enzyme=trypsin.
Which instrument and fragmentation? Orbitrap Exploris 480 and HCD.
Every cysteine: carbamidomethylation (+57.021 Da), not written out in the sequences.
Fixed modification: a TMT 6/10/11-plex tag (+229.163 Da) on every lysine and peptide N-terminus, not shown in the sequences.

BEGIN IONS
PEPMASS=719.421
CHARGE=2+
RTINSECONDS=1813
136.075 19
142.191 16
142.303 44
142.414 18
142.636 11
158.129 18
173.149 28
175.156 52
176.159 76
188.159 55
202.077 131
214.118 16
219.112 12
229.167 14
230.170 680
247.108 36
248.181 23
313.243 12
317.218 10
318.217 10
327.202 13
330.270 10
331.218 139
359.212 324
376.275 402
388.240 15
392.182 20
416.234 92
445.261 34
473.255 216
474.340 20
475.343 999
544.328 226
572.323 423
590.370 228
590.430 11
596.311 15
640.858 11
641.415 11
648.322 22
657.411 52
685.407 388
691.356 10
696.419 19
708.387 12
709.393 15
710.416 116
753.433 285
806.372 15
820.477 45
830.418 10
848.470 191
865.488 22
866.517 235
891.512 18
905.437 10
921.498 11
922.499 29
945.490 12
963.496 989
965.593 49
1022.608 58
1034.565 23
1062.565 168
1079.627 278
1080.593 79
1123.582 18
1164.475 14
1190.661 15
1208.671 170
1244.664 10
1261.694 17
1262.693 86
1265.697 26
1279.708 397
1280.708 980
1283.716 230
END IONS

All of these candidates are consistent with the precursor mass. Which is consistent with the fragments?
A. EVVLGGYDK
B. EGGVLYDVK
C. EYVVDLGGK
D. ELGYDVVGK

B fits best. The number of matched b and y ions is 4 for A, 16 for B, 4 for C and 4 for D.

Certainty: 99%
Identified fragments:
136.08	Imm-Y
214.12	internal-GGV
230.17	intact tag
327.20	internal-GGVL
331.22	a1
359.21	b1
376.28	y1
388.24	a2
392.18	internal-LYD
416.23	b2
445.26	a3
473.26	b3
475.34	y2
544.33	a4
572.32	b4
590.37	y3
657.41	a5
685.41	b5
710.42	parent-H2O++
753.43	y4
820.48	a6
848.47	b6
866.52	y5
945.49	b7-H2O
963.50	b7
965.59	y6
1022.61	y7
1034.57	a8
1062.57	b8
1079.63	y8